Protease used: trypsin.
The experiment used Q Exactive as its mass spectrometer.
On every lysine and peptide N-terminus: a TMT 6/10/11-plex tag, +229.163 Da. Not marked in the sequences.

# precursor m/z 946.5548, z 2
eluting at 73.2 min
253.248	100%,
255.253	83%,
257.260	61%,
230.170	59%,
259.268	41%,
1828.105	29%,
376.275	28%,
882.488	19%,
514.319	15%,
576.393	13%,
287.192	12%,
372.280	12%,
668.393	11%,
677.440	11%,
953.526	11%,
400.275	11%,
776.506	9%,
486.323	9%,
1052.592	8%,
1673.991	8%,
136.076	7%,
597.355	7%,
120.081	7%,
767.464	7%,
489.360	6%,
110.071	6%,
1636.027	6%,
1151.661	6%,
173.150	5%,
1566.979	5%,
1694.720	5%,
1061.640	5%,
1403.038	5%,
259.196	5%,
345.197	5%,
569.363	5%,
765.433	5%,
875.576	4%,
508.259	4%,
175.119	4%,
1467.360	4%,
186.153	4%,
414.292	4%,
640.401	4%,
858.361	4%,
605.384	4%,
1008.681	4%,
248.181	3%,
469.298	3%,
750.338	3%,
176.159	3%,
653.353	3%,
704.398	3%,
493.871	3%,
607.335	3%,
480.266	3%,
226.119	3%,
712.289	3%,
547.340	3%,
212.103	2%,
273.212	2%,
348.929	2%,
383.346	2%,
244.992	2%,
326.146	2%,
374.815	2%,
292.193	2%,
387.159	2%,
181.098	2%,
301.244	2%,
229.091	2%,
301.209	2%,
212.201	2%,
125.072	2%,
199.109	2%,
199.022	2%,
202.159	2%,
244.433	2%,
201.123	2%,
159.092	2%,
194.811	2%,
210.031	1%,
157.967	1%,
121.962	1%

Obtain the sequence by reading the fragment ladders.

The neutral mass calculated from the precursor m/z 946.5548 and charge 2+ is 1891.095 Da.

y series, read from the C-terminus, starting from water plus a proton (19.018):
y1 376.275: +357.257 = K(+229.16)
y2 489.360: +113.085 = L/I
y3 576.393: +87.033 = S
y4 677.440: +101.047 = T
y5 776.506: +99.066 = V
y6 875.576: +99.070 = V
y? 1061.640: +186.064 = a gap, perhaps W, or A + D, or E + G
Step from the final y ion to the whole peptide (MH+): 830.46 = residues not identified by this step

We read the b series from the N-terminus, starting from a proton (1.007):
b1 287.192: +286.185 = G with the terminal +229.16
b2 400.275: +113.083 = L/I
b3 514.319: +114.044 = N

From b 514.319, y 1061.640 and the neutral mass: 317.15 = residues not identified by this step

The steps fix GLN(317.15 Da)(186.064 Da)VVTSLK, where a mass stands for residues that they leave open. L stands for leucine or isoleucine, which have the same mass.

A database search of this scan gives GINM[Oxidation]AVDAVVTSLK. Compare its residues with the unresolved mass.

M[Oxidation]AV accounts for the 317.15 gap (calc. 317.141).
DA accounts for the 186.064 gap (calc. 186.064).
The whole peptide comes to 1891.085 Da, against 1891.095 measured.

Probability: 99%
Fragment ions: 230.170: tag ion, 259.196: a1, 287.192: b1, 372.280: a2, 376.275: y1, 400.275: b2, 486.323: a3, 489.360: y2, 514.319: b3, 576.393: y3, 597.355: b4-64, 668.393: b5-64, 677.440: y4, 767.464: b6-64, 776.506: y5, 875.576: y6, 882.488: b7-64, 953.526: b8-64, 1052.592: b9-64, 1061.640: y8, 1151.661: b10-64